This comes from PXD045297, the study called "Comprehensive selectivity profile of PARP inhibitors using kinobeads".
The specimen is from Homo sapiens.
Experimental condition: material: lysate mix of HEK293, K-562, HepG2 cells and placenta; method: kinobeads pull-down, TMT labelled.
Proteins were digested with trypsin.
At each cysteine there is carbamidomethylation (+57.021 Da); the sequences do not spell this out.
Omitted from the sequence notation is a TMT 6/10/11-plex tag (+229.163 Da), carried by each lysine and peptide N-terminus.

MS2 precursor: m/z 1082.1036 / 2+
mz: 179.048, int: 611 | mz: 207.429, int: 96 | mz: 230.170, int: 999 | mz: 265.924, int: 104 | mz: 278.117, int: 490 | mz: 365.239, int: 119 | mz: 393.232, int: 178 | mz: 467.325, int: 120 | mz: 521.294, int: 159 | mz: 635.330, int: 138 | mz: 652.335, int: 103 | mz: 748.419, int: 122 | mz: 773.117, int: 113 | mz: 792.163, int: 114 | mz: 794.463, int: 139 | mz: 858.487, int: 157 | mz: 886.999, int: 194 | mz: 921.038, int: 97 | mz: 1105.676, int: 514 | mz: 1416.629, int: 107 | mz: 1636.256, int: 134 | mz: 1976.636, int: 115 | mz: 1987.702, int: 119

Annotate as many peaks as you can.
230.170  tag ion
179.048  y1
1105.676  b5
278.117  y2
886.999  b13²⁺
393.232  b1
521.294  b2
858.487  b12²⁺
794.463  b11²⁺
635.330  b3
748.419  b4
365.239  a1

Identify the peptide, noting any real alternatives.
YQNLKPIGSGAQGIVC
Estimated confidence: 0.99

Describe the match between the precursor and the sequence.
Theoretical m/z 1082.1035; mass error +0.1 ppm.